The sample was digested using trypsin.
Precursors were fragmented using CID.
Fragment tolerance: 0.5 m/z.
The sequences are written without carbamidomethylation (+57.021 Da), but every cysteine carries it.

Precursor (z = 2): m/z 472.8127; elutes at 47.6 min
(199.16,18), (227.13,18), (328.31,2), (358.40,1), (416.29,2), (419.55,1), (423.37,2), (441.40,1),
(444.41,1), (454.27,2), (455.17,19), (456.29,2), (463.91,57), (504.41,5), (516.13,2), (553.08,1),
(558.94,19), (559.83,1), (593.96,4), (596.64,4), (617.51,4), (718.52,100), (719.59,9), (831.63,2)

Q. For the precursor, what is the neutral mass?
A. The value is 943.611 Da, the product of (m/z − 1.00728) and 2.

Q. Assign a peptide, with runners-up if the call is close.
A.
1. IITIPIFK, probability 99%

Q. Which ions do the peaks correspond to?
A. a2 at 199.16; b2 at 227.13; b3 at 328.31; b4-H2O at 423.37; b4 at 441.40; precursor-H2O 2+ at 463.91; y4 at 504.41; y5 at 617.51; y6 at 718.52; y6 iso1 at 719.59

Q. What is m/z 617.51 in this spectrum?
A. At m/z 617.51: y5, corresponding to the last 5 residues (IPIFK), charge 1+.

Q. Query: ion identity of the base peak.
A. mz=718.52; ion=y6; description=the last 6 residues (TIPIFK), charge 1+

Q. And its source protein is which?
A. Uncharacterized protein YceH (yceH, O34833), residues 252 to 259.